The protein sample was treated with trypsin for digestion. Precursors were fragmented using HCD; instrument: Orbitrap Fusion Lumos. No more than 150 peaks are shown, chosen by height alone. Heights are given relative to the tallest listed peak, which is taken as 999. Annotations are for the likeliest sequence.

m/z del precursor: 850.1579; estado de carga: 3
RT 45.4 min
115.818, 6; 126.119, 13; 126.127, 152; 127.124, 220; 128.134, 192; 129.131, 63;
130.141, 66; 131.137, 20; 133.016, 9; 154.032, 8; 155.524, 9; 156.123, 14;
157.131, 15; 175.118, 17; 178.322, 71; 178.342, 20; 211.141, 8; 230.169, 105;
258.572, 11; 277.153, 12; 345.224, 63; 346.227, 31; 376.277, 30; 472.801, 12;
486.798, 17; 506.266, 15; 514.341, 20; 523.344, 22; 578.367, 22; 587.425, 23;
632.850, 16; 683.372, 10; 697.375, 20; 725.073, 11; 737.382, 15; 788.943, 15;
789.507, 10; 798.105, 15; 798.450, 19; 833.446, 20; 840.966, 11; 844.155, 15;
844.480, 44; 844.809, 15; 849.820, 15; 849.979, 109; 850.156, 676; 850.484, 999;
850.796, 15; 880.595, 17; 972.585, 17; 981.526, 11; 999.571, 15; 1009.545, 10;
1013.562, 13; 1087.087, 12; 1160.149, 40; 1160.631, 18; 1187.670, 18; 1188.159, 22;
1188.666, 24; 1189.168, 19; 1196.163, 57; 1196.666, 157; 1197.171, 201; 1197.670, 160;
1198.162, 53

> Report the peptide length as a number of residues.
Number of residues: 12.

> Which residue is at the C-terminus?
K, lysine.

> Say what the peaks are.
y1 +K[TMT6plex] at 376.277, y2 +F at 523.344, y3 +K[TMT6plex] at 880.595, y4++ +F at 514.341, y5++ +Q at 578.367, y8++ +YEE at 788.943, y11++ +QQE at 981.526, b1 +[TMT6plex]-K[TMT6plex] at 587.425, b4 +QQE at 972.585, b4++ at 486.798, b6++ +YE at 632.850, b7++ +E at 697.375, b10++ +QFK[TMT6plex] at 1013.562, b11++ +F at 1087.087, precursor-H2O+++ at 844.155, precursor-NH3+++ at 844.480, precursor+++ at 850.156, intact tag at 230.169, reporter at 126.119, reporter at 126.127, reporter at 127.124, reporter at 128.134, reporter at 129.131, reporter at 130.141, reporter at 131.137, precursor-NH3+++ M+1 at 844.809, precursor+++ M+1 at 850.484

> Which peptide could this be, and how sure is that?
[TMT6plex]-K[TMT6plex]QQEYEEQFK[TMT6plex]FK[TMT6plex] (confident, 99%)

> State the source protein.
PSME3-interacting protein (PSME3IP1, Q9GZU8), residues 65 to 76.

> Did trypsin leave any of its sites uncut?
2, namely after K1 and K10.